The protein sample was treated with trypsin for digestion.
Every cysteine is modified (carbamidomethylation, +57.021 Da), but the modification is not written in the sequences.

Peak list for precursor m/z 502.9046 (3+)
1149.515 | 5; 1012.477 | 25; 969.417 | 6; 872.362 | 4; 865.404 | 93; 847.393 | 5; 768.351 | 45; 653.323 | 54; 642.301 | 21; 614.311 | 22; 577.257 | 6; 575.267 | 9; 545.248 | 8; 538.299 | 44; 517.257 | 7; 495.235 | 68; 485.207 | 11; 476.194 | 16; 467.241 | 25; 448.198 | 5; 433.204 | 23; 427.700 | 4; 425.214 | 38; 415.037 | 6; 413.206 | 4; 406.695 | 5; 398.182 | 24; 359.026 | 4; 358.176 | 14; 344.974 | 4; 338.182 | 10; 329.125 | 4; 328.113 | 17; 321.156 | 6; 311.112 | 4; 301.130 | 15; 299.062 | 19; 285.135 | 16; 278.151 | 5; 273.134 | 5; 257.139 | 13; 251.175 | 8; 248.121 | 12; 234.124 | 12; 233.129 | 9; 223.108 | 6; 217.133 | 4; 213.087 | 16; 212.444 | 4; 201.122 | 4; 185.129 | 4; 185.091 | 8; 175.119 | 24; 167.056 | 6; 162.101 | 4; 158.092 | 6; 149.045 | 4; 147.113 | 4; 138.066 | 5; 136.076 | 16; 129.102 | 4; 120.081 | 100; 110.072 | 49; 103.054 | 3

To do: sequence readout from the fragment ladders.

The neutral mass is 1505.692 Da for the 3+ precursor at m/z 502.9046.

With water plus a proton (19.018) as the starting point, the y ladder from the C-terminus reads:
y1 175.119: +156.101 = R
y2 338.182: +163.063 = Y
y3 425.214: +87.032 = S
y4 538.299: +113.085 = L/I
y5 653.323: +115.024 = D
y6 768.351: +115.028 = D
y7 865.404: +97.053 = P
y8 1012.477: +147.073 = F
From the last y ion to the intact peptide (MH+): 494.22 = a gap, left open

From a start of one proton (1.007), the b ions read from the N-terminal end:
b? 358.176: +357.169 = a gap, left open
b? 495.235: +137.059 = H
b? 642.301: +147.066 = F
b? 969.417: +327.116 = a gap, left open

What the steps support is (357.169 Da)HFPDDLSYR; they leave the rest open. L = Leu or Ile.

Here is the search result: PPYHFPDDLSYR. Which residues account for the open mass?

PPY accounts for the 357.169 gap (calc. 357.169).
Its calculated mass is 1505.694 Da, and the precursor gives 1505.692.

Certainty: 0.99
Assigned peaks: imm(H) at 110.072 | imm(F) at 120.081 | imm(Y) at 136.076 | y1-NH3 at 158.092 | y1 at 175.119 | internal-PD-CO at 185.091 | internal-LS at 201.122 | internal-PD at 213.087 | b4++ at 248.121 | internal-HF-CO at 257.139 | internal-YH-CO at 273.134 | internal-HF at 285.135 | internal-YH at 301.130 | y2-NH3 at 321.156 | internal-PDD at 328.113 | y2 at 338.182 | b3 at 358.176 | internal-PYH at 398.182 | y3 at 425.214 | b7++ at 427.700 | y7++ at 433.204 | internal-YHF at 448.198 | a4 at 467.241 | b8++ at 485.207 | b4 at 495.235 | y4 at 538.299 | internal-PYHF at 545.248 | y9++ at 575.267 | a5 at 614.311 | b5 at 642.301 | y5 at 653.323 | y6 at 768.351 | y7-H2O at 847.393 | y7 at 865.404 | b8 at 969.417 | y8 at 1012.477